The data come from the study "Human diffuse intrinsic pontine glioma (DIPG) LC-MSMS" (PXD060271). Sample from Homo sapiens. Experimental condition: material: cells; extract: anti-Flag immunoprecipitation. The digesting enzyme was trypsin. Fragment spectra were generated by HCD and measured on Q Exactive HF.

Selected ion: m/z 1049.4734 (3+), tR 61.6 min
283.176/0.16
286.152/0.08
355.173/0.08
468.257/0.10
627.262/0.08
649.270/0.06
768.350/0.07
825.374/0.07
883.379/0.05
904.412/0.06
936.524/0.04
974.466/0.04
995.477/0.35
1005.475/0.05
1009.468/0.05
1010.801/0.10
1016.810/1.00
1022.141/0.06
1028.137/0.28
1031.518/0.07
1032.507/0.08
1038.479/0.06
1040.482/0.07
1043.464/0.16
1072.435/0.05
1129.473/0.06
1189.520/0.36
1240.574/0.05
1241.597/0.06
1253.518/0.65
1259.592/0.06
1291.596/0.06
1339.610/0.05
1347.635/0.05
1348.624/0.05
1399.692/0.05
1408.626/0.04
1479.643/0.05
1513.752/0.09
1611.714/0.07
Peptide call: RES(+79.97)LTSFGNGPLSAGGPGKPGGGGGGSGSSSM(+15.99)SR (moderate) or RES(+79.97)LTSFGNGPLSAGGPGKP(+15.99)GGGGGGSGSSSMSR (very weak)
The doubt is over which residue is modified.
Protein match: Inositol 1,4,5-trisphosphate-gated calcium channel ITPR1 (ITPR1, Q14643); Residues: 1762-1795; Taxon: Homo sapiens; Precursor neutral mass: 3145.398 Da
Fragment matches (top candidate): 283.176 is int PGK, 286.152 is b2, 355.173 is b3-H3PO4, 468.257 is b4-H3PO4, 627.262 is y15²⁺, 649.270 is b5-H2O, 768.350 is y18²⁺, 825.374 is y20²⁺, 883.379 is b7-H2O, 904.412 is y22²⁺, 974.466 is b9-H3PO4, 1009.468 is y24²⁺, 1016.810 is precursor-H3PO4³⁺, 1028.137 is precursor-CH4SO³⁺, 1032.507 is b23-H3PO4²⁺, 1043.464 is precursor-H2O³⁺, 1072.435 is b9, 1129.473 is b10, 1189.520 is y15-CH4SO, 1240.574 is y29²⁺, 1253.518 is y15, 1339.610 is b12, 1347.635 is y31²⁺, 1399.692 is b14-H3PO4, 1408.626 is b13-H2O, 1479.643 is b14-H2O, 1513.752 is b16-H3PO4, 1611.714 is b16